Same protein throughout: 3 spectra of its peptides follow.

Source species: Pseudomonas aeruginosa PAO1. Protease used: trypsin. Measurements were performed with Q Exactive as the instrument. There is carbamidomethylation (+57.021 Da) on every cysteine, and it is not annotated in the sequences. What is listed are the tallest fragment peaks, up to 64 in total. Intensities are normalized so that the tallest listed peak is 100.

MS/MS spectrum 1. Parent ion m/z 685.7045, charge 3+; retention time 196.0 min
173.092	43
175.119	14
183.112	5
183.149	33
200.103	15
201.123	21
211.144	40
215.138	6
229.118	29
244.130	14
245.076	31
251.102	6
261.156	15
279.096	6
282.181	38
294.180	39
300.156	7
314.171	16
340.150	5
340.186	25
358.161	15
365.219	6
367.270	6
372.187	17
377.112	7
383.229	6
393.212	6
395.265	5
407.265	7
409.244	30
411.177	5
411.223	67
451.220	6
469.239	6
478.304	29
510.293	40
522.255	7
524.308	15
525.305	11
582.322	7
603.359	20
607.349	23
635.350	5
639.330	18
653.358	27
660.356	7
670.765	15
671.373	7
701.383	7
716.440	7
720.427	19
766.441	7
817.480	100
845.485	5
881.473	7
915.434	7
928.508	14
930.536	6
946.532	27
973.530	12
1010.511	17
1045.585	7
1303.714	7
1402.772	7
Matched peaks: 173.092 = b2, 183.149 = PL-28 internal, 200.103 = AQ internal, 201.123 = LD-28 internal, 211.144 = PL internal, 229.118 = LD internal, 244.130 = b3, 245.076 = DE internal, 282.181 = PLA internal, 294.180 = y2, 300.156 = ALD internal, 314.171 = LEA internal, 340.150 = LDE-18 internal, 340.186 = EPL internal, 358.161 = LDE internal, 372.187 = b4, 395.265 = PLAL internal, 407.265 = y3, 409.244 = y7(2+), 411.223 = PLEA internal, 469.239 = b5, 478.304 = y4, 510.293 = PLALD internal, 524.308 = PLEAI internal, 582.322 = b6, 607.349 = y5, 635.350 = b7-18, 639.330 = PLALDE internal, 653.358 = b7, 671.373 = PLEAIF internal, 720.427 = y6, 766.441 = b8, 817.480 = y7, 881.473 = b9, 928.508 = y8-18, 946.532 = y8, 1010.511 = b10, 1045.585 = y9
Candidate peptides:
* TAAQPLALDEVEPLEAIFK - 0.99

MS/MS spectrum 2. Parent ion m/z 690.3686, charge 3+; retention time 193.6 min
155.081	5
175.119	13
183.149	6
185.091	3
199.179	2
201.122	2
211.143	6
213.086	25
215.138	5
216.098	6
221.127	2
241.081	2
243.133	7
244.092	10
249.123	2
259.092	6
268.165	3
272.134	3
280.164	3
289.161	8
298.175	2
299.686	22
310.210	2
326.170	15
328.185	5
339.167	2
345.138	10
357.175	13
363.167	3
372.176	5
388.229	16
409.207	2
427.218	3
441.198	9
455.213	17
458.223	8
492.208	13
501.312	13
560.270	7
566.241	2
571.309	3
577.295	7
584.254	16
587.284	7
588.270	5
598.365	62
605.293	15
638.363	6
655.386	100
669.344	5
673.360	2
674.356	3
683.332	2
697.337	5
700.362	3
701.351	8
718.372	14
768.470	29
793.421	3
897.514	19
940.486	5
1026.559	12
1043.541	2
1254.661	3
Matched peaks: 155.081 = GP internal, 175.119 = y1, 183.149 = IP-28 internal, 185.091 = PD-28 internal, 211.143 = IP internal, 213.086 = PD internal, 215.138 = EL-28 internal, 216.098 = TN internal, 221.127 = a2, 241.081 = EE-18 internal, 243.133 = EL internal, 244.092 = NE internal, 249.123 = b2, 259.092 = EE internal, 268.165 = LGP internal, 272.134 = y2-17, 289.161 = y2, 299.686 = y5(2+), 310.210 = PLV internal, 326.170 = IPD internal, 339.167 = NEL-18 internal, 345.138 = TNE internal, 357.175 = NEL internal, 363.167 = b3, 372.176 = LEE internal, 388.229 = y3, 455.213 = PDLE internal, 458.223 = TNEL internal, 492.208 = b4, 501.312 = y4, 577.295 = a5, 584.254 = PDLEE internal, 587.284 = b5-18, 588.270 = b5-17, 598.365 = y5, 605.293 = b5, 638.363 = y6-17, 655.386 = y6, 697.337 = PDLEEL internal, 700.362 = b6-18, 701.351 = b6-17, 718.372 = b6, 768.470 = y7, 897.514 = y8, 1026.559 = y9, 1043.541 = b9, 1254.661 = y11
Candidate peptides:
* FTNELIPDLEELGPLVNR - 0.99

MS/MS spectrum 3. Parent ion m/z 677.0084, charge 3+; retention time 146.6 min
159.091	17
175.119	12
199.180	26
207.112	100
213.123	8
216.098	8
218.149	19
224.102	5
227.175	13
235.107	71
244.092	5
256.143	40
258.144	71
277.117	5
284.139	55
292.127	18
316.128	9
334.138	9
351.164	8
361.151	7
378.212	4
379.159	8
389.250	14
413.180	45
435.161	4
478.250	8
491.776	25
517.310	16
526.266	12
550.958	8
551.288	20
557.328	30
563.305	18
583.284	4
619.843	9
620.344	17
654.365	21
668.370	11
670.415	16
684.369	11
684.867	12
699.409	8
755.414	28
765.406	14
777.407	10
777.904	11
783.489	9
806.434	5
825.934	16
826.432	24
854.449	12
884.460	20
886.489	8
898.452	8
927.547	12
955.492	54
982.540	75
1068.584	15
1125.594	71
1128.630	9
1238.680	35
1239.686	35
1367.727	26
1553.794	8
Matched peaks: 159.091 = immonium W, 175.119 = y1, 207.112 = a2, 216.098 = AGS internal, 235.107 = b2, 256.143 = PW-28 internal, 284.139 = PW internal, 292.127 = b3, 316.128 = WE internal, 351.164 = a4, 361.151 = b4-18, 378.212 = y6(2+), 379.159 = b4, 389.250 = y3, 413.180 = PWE internal, 478.250 = y8(2+), 517.310 = y4, 526.266 = PWEL internal, 563.305 = y10(2+), 583.284 = PWELG internal, 619.843 = y11(2+), 654.365 = y5, 684.369 = y12(2+), 684.867 = y12(2+) isotope, 755.414 = y6, 777.407 = y13(2+), 777.904 = y13(2+) isotope, 825.934 = y14(2+), 826.432 = y14(2+) isotope, 884.460 = y7, 955.492 = y8, 1068.584 = y9, 1125.594 = y10, 1238.680 = y11, 1239.686 = y11 isotope, 1367.727 = y12, 1553.794 = y13
Candidate peptides:
* YAGSPWELGLAETHQTLR - 0.99

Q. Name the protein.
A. Glutamate synthase [NADPH] large chain (gltB, Q9HUD5).

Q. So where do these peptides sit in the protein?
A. FTNELIPDLEELGPLVNR (261-278), TAAQPLALDEVEPLEAIFK (837-855), YAGSPWELGLAETHQTLR (1039-1056).

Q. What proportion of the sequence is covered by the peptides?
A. They account for 55 of the protein's 1481 residues (4%).